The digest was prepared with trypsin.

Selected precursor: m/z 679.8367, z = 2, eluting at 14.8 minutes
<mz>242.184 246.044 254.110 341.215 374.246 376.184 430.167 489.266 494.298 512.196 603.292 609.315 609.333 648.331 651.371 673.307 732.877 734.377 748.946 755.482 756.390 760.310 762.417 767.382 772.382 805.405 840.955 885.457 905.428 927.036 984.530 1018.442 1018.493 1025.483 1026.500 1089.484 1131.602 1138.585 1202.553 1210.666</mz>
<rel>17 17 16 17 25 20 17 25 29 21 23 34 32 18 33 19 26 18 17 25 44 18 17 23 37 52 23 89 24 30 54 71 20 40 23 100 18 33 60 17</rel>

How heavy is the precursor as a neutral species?
The value is 1357.659 Da, the product of (m/z − 1.00728) and 2.

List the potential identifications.
#1 (+57.02)-VLADM(+15.99)FDFLSK (fairly confident)

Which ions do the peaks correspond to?
494.298 → y4
609.333 → y5
756.390 → y6
1018.442 → y8
1089.484 → y9
1202.553 → y10
341.215 → b3
603.292 → b5
1025.483 → y9-CH4SO
242.184 → a2
376.184 → DFL internal

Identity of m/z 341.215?
The peak at m/z 341.215 comes from b3, that is, the first 3 residues (VLA), charge 1+.